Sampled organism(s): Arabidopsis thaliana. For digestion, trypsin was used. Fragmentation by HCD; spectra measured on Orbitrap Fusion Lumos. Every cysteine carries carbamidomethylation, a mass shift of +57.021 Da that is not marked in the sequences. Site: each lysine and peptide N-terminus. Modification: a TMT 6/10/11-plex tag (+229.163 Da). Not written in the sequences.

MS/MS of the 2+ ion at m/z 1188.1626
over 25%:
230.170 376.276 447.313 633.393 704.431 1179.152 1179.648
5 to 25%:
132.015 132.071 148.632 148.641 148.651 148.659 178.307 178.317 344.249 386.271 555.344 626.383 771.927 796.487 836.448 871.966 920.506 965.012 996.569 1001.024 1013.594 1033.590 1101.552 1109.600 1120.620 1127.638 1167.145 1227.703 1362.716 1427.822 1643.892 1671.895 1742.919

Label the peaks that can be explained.
ion	m/z
tag ion	230.170
y1	376.276
b1	386.271
y2	447.313
b3-NH3	555.344
b4-NH3	626.383
y3	633.393
y4	704.431
b13^2+	771.927
b6-NH3	796.487
b14^2+	836.448
b15^2+	871.966
y6	920.506
b16^2+	965.012
b8-NH3	996.569
b8	1013.594
y7	1033.590
y8	1120.620
b9	1127.638
prec-H2O^2+	1179.152
prec-NH3^2+	1179.648
y10	1362.716
a14	1643.892
b14	1671.895
b15	1742.919

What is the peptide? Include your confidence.
RVSAGLAENQSLSEAWAK, 0.99

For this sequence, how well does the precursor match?
The error is +4.0 ppm relative to the theoretical m/z of 1188.1578.

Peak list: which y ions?
y1, y2, y3, y4, y6, y7, y8 and y10.

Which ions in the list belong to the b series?
b1, b8, b9, b13, b14, b15 and b16.